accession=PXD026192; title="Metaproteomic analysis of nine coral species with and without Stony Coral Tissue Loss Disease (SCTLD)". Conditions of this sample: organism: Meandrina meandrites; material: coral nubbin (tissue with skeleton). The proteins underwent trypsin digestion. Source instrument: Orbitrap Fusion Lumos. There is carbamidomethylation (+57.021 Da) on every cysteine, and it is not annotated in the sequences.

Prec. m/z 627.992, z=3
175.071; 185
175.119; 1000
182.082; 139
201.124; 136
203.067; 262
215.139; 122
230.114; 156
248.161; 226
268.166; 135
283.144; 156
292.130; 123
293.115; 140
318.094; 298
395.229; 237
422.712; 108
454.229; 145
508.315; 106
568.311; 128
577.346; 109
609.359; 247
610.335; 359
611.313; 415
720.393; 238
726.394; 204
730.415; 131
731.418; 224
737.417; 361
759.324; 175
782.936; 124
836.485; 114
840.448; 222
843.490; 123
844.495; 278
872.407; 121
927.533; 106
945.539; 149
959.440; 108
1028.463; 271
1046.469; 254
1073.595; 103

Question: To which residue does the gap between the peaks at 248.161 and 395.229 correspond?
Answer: Here the gap is 147.068, a match for phenylalanine (F) with its residue mass of 147.068.

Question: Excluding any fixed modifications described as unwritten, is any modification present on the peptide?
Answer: No modification to report.

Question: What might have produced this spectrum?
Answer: SDDLGRDLSSVQTLFTK - secure, 99%

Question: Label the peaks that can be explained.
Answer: y(6) at 737.417; b(3) at 318.094; b(10)-H2O at 1028.463; b(2) at 203.067; b(10) at 1046.469; y(5) at 609.359; y(6)-NH3 at 720.393; y(3) at 395.229; y(2) at 248.161; y(15) 2+ at 840.448; y(13) 2+ at 726.394; a(2) at 175.071; b(7) at 759.324; internal-QT at 230.114; internal-LS at 201.124; y(14) 2+ at 782.936; internal-TL at 215.139; b(8) at 872.407; y(7) at 836.485; b(9) at 959.440; y(4) at 508.315

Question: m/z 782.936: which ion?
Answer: The peak at m/z 782.936 belongs to y(14) 2+, i.e. the last 14 residues (LGRDLSSVQTLFTK), charge 2+.

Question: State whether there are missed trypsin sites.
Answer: 1 missed, following R6.

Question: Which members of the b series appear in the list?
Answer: b2, b3, b7, b8, b9 and b10.